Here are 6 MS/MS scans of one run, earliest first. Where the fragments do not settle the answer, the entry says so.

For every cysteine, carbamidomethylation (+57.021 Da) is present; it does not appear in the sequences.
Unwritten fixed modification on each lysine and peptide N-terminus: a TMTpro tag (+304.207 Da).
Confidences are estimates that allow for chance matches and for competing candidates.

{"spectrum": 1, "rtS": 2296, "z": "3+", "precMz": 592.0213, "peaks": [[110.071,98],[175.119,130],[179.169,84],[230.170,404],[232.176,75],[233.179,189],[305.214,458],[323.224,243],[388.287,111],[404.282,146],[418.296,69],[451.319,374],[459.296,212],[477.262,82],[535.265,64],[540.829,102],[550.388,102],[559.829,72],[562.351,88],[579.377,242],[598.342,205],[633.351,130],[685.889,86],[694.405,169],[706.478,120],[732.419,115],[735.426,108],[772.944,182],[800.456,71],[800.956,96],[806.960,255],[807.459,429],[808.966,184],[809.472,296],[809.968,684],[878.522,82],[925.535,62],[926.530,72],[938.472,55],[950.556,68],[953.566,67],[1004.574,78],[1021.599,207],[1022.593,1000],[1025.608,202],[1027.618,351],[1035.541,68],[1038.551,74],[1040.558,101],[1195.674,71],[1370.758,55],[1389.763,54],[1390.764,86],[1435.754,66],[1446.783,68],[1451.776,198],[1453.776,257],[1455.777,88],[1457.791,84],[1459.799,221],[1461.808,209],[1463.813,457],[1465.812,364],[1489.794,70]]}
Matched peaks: 451.319 y1+ | 579.377 y2+ | 694.405 y3+ | 938.472 y5+ | 685.889 y6++ | 404.282 b1+ | 540.829 b4++ | 1195.674 b5+ | 598.342 b5++ | 562.351 y2-NH3+ | 305.214 intact tag
Sequence: VKEN(+0.98)DQK
Estimated confidence: fair

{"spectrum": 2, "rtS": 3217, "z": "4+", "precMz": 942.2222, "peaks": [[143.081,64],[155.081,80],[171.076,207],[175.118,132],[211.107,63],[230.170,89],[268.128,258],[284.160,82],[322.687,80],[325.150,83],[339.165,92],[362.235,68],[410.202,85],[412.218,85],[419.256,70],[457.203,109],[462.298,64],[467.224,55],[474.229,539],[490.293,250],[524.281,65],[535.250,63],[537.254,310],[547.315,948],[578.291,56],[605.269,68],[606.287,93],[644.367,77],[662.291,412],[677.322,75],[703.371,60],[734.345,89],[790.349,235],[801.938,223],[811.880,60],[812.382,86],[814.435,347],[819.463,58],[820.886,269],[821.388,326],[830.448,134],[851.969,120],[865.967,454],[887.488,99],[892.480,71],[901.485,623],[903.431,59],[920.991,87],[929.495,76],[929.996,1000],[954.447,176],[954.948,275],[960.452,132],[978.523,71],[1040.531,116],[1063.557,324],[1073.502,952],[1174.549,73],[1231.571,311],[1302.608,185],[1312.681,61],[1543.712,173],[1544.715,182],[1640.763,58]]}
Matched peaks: 175.118 y1+ | 474.229 y4+ | 605.269 y5+ | 662.291 y6+ | 790.349 y7+ | 903.431 y8+ | 960.452 y9+ | 1073.502 y10+ | 537.254 y10++ | 1174.549 y11+ | 1231.571 y12+ | 1302.608 y13+ | 1543.712 y16+ | 1640.763 y17+ | 820.886 y17++ | 954.447 y20++ | 362.235 b1+ | 419.256 b2+ | 490.293 b3+ | 547.315 b4+ | 644.367 b5+ | 814.435 b7+ | 801.938 b12++ | 830.448 b13++ | 865.967 b14++ | 901.485 b15++ | 929.996 b16++ | 978.523 b17++ | 1063.557 b19++ | 457.203 y4-NH3+ | 811.880 y17-H2O++ | 892.480 b15-H2O++ | 920.991 b16-H2O++ | 462.298 a3+ | 143.081 int. AA | 155.081 int. GP | 171.076 int. P(+15.99)G | 211.107 int. PP(+15.99) | 268.128 int. GPP(+15.99) | 284.160 int. P(+15.99)GL | 325.150 int. GPP(+15.99)G | 339.165 int. AGPP(+15.99) | 410.202 int. PP(+15.99)GAA | 412.218 int. P(+15.99)GLQ | 467.224 int. PP(+15.99)GAAG | 535.250 int. PP(+15.99)GPP(+15.99)G | 812.382 y17-H2O++ 13C | 821.388 y17++ 13C | 954.948 y20++ 13C | 1544.715 y16+ 13C
Sequence: GGAGPP(+15.99)GP(+15.99)EGGKGAAGPP(+15.99)GPP(+15.99)GAAGTP(+15.99)GLQGMP(+15.99)GER
Estimated confidence: fair

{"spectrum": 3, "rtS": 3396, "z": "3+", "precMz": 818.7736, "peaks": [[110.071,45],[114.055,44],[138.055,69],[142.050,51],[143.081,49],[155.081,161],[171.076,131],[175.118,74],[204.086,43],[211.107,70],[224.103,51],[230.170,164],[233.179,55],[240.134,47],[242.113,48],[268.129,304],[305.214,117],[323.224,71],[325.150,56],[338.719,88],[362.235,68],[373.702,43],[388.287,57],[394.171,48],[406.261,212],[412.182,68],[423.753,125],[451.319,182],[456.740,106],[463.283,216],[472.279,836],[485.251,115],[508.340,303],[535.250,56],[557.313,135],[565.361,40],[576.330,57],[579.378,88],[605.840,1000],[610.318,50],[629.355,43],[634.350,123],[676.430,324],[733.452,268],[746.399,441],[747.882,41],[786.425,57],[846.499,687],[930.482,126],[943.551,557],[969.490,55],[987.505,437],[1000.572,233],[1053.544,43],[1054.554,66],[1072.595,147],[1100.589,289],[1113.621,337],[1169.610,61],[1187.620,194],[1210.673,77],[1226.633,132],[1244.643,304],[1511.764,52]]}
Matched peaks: 451.319 y1+ | 508.340 y2+ | 579.378 y3+ | 676.430 y4+ | 338.719 y4++ | 733.452 y5+ | 846.499 y6+ | 423.753 y6++ | 943.551 y7+ | 472.279 y7++ | 1000.572 y8+ | 1113.621 y9+ | 557.313 y9++ | 1210.673 y10+ | 605.840 y10++ | 634.350 y11++ | 406.261 b1+ | 463.283 b2+ | 576.330 b3+ | 746.399 b5+ | 930.482 b7+ | 987.505 b8+ | 1100.589 b9+ | 1187.620 b10+ | 1244.643 b11+ | 1511.764 b14+ | 969.490 b8-H2O+ | 1169.610 b10-H2O+ | 1226.633 b11-H2O+ | 1072.595 a9+ | 143.081 int. GP(+15.99)-CO | 155.081 int. GP | 171.076 int. GP(+15.99) | 211.107 int. PP(+15.99) | 224.103 int. GPS-H2O | 242.113 int. GPS | 268.129 int. P(+15.99)GP | 325.150 int. GPP(+15.99)G | 412.182 int. P(+15.99)GPSG | 535.250 int. PP(+15.99)GPP(+15.99)G | 305.214 intact tag
Sequence: TGP(+15.99)P(+15.99)GPSGISGPP(+15.99)GPP(+15.99)GPAGK
Estimated confidence: fair

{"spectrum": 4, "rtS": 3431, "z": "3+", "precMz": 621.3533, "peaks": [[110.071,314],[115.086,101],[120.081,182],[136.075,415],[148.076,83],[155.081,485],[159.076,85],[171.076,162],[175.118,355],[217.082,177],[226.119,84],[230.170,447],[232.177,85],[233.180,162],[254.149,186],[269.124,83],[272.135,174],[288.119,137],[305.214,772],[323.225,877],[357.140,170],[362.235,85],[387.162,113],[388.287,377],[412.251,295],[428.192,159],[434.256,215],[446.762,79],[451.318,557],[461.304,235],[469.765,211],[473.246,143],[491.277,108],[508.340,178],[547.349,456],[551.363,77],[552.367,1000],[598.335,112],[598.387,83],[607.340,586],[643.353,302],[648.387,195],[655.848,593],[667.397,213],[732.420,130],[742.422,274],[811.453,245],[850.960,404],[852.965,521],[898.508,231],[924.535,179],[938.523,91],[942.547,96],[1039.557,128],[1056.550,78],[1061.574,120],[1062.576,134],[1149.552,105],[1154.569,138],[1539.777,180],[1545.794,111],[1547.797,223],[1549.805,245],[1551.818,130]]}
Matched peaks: 451.318 y1+ | 552.367 y2+ | 667.397 y3+ | 412.251 y4++ | 938.523 y5+ | 469.765 y5++ | 434.256 b1+ | 648.387 b3+ | 811.453 b4+ | 924.535 b5+ | 1039.557 b6+ | 598.335 b7++ | 655.848 b8++ | 387.162 int. N(+0.98)RD | 136.075 immonium Y | 305.214 intact tag
Sequence: EITYIN(+0.98)RDTK
Estimated confidence: firm

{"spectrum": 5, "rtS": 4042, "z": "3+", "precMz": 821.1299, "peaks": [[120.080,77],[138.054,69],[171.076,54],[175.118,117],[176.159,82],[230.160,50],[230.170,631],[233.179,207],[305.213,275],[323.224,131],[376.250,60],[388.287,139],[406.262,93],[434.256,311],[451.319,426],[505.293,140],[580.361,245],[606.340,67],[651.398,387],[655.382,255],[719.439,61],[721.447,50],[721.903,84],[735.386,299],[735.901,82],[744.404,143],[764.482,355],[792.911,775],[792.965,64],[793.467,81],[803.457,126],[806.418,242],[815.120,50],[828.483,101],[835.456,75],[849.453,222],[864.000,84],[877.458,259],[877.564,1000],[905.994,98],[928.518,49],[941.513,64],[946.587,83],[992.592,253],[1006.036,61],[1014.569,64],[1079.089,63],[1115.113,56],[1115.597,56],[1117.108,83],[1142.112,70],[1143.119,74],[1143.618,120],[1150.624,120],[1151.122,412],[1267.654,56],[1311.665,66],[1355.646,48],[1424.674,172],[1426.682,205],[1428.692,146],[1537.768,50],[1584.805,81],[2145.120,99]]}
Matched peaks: 451.319 y1+ | 580.361 y2+ | 651.398 y3+ | 764.482 y4+ | 877.564 y5+ | 992.592 y6+ | 792.965 y8++ | 828.483 y9++ | 864.000 y10++ | 928.518 y11++ | 1014.569 y13++ | 434.256 b1+ | 505.293 b2+ | 606.340 b3+ | 735.386 b4+ | 806.418 b5+ | 877.458 b6+ | 655.382 b7++ | 1584.805 b9+ | 792.911 b9++ | 849.453 b10++ | 905.994 b11++ | 941.513 b12++ | 1006.036 b13++ | 406.262 a1+ | 815.120 precursor-H2O+++ | 305.213 intact tag | 793.467 y8++ 13C
Sequence: EATEAAKCN(+0.98)LLAEK
Estimated confidence: firm

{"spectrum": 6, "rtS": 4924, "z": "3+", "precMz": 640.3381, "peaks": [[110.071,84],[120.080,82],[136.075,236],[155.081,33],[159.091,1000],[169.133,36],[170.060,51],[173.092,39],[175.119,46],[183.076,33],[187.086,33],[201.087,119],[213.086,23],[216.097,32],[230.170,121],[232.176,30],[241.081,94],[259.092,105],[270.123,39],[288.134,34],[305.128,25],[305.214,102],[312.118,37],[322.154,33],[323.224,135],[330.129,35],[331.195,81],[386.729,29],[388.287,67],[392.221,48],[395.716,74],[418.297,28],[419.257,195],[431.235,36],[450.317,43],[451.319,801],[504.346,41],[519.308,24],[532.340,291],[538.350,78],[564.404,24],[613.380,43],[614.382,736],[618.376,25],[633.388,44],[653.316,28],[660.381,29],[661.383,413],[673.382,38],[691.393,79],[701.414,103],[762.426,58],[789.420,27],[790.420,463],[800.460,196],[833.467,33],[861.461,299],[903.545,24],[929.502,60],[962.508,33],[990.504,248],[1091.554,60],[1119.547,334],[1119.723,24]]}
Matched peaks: 451.319 y1+ | 614.382 y2+ | 800.460 y3+ | 929.502 y4+ | 419.257 b1+ | 532.340 b2+ | 661.383 b3+ | 790.420 b4+ | 861.461 b5+ | 990.504 b6+ | 1119.547 b7+ | 392.221 y3-NH3++ | 504.346 a2+ | 633.388 a3+ | 762.426 a4+ | 833.467 a5+ | 962.508 a6+ | 1091.554 a7+ | 173.092 int. EA-CO | 183.076 int. EA-H2O | 201.087 int. EA | 241.081 int. Q(+0.98)E-H2O | 259.092 int. Q(+0.98)E | 312.118 int. Q(+0.98)EA-H2O | 330.129 int. Q(+0.98)EA | 136.075 immonium Y | 159.091 immonium W | 305.214 intact tag
Sequence: NLQ(+0.98)EAEEWYK
Estimated confidence: firm

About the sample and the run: Taxonomy: Homo sapiens. enzyme=trypsin. Instrument used: Orbitrap Exploris 480. Fragmentation used: HCD.